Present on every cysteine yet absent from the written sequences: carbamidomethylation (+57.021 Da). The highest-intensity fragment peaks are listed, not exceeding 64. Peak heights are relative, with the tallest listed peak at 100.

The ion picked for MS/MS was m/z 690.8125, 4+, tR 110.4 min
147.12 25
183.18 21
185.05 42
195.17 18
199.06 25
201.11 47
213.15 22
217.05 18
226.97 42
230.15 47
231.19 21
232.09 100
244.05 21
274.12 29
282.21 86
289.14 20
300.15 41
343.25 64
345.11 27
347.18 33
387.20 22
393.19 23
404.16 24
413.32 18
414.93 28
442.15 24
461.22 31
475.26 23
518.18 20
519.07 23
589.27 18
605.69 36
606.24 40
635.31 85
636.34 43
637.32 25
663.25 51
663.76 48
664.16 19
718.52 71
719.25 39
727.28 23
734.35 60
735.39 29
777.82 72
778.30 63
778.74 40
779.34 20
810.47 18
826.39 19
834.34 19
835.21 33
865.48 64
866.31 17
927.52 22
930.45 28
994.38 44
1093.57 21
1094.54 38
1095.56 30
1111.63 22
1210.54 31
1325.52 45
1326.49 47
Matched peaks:
  183.18 b2-H2O
  201.11 b2
  232.09 y2
  300.15 b3
  347.18 y3
  413.32 b4
  475.26 y4
  519.07 y13³⁺
  635.31 y5
  636.34 y5+i
  663.25 y11²⁺
  718.52 b12²⁺
  727.28 y12²⁺
  734.35 y6
  735.39 y6+i
  777.82 y13²⁺
  810.47 b14-H2O²⁺
  834.34 y14²⁺
  865.48 y7
  866.31 y7+i
  930.45 b8
  994.38 y8
  1093.57 b9
  1094.54 y18²⁺
  1210.54 y10
  1325.52 y11
Interpretation: LSVLCQDNYLTQDSEEMVCKDGR - firm, 99%
Modified residues: only the fixed ones; Molecular formula: C112H182N32O43S3; Precursor error: +0.3 ppm; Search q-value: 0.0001; Residues the ladder does not order: L1-S2, Q6-N8, S14-E15, G22-R23

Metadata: Organism of origin: Mus musculus. enzyme=trypsin. Low-resolution MS/MS; allow 0.5 m/z on fragment masses.